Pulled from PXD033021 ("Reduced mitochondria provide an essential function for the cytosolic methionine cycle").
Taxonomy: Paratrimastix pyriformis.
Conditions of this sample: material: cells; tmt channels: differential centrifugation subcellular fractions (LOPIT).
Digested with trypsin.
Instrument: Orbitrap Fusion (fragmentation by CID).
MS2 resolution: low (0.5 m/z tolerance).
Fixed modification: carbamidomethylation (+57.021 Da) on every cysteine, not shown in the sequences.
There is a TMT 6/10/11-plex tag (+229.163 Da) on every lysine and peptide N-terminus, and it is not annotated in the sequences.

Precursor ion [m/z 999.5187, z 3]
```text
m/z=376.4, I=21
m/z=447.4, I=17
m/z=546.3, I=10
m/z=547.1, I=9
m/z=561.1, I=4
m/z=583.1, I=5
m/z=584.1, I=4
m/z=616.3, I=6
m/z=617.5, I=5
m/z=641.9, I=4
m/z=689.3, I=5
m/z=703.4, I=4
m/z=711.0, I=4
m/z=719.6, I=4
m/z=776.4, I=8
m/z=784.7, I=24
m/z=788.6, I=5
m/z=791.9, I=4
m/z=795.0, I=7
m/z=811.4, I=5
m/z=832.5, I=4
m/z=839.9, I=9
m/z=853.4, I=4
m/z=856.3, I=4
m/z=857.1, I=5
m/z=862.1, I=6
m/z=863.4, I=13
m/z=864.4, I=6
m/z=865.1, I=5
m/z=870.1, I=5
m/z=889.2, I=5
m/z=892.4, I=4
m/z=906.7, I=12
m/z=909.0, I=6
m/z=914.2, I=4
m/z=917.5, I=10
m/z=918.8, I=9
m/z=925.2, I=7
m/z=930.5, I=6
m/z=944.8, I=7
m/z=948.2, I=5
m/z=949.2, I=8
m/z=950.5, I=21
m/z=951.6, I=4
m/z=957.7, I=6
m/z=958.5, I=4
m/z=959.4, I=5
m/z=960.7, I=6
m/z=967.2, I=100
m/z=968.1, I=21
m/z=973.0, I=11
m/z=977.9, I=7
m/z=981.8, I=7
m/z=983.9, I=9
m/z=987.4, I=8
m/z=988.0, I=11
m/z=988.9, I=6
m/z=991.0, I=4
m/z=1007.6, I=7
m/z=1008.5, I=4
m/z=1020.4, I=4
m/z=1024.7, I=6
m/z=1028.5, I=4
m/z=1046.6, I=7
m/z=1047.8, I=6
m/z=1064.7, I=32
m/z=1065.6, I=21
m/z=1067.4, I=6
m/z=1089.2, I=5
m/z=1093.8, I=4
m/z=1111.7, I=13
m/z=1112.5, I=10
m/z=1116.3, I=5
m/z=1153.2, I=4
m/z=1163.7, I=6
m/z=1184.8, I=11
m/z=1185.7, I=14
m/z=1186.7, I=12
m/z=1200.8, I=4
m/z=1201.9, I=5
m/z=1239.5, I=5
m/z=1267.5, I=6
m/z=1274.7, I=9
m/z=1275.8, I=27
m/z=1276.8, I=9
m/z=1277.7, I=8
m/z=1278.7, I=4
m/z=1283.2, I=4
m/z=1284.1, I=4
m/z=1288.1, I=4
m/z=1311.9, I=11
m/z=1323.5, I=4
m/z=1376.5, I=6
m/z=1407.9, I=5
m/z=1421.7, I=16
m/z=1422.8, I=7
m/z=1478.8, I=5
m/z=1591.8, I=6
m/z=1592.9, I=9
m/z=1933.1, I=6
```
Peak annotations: 376.4: y1, 447.4: y2, 546.3: y3, 776.4: y5, 863.4: y6, 950.5: y7, 1007.6: y8, 1064.7: y9, 1163.7: y10, 788.6: y14++, 862.1: y15++, 1111.7: b8, 1274.7: b9, 1421.7: b10, 1478.8: b11, 1591.8: b12, 917.5: b14++, 1933.1: b15, 967.2: b15++, 1275.8: b22++, 1046.6: y9-H2O, 930.5: b7-H2O, 864.4: y6 isotope, 951.6: y7 isotope, 1008.5: y8 isotope, 1065.6: y9 isotope, 1112.5: b8 isotope, 1422.8: b10 isotope
Matches:
1. CLLSSGTYYFGLQNVGGSSTEVAK (confidence 99%)
Modifications: only the fixed ones; Elemental formula: C127[13C]8H212N30[15N]2O42S; Theoretical neutral mass: 2995.5367 Da; Mass error: -0.8 ppm; Bonds covered: 14 of 23; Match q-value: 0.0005; Organism: Paratrimastix pyriformis; Measured neutral mass: 2995.534 Da; Order taken from the database: C1-Y8, Q13-N14, T20-E21